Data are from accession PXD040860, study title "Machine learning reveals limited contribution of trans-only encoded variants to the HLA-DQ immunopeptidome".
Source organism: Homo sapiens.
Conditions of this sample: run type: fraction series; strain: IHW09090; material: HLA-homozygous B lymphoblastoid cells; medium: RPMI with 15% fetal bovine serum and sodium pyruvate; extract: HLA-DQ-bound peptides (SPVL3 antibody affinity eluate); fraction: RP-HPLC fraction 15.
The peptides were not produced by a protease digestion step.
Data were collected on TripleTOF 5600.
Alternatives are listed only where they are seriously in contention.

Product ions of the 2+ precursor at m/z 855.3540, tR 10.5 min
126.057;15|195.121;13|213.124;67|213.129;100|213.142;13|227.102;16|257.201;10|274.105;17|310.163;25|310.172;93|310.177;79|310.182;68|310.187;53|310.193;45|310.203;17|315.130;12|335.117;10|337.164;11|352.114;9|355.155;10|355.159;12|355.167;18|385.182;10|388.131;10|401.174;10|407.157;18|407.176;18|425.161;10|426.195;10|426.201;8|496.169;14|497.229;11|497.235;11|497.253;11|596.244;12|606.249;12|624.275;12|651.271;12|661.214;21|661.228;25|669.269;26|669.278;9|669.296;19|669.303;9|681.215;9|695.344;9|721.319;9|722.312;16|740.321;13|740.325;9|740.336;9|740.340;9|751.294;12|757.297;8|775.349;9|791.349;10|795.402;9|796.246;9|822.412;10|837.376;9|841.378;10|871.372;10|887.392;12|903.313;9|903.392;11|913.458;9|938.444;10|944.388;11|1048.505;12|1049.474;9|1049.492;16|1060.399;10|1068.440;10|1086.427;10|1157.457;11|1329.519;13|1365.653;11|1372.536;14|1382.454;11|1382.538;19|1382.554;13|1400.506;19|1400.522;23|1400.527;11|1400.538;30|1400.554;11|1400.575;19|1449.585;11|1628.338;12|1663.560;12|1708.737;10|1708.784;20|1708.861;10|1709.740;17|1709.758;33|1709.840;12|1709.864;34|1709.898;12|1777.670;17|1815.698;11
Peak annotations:
- y2, 213.124
- y3, 310.177
- b3, 388.131
- y7, 624.275
- b6, 661.228
- y8, 695.344
- y11, 1049.492
- b10-H2O, 1068.440
- b10, 1086.427
- b11, 1157.457
- b13, 1329.519
- a14, 1372.536
- b14-H2O, 1382.538
- b14, 1400.538
Best candidate: EEESGEPEQAAGDAPPP
Reliability: 99%
Competing matches: none
Modified residues: none
Formula: C70H104N18O32
Calculated mass: 1708.7064 Da
Precursor mass error: -7.6 ppm
Intensity explained: 19%
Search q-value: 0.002
From protein: NEDD4 family-interacting protein 1 (NDFIP1, Q9BT67)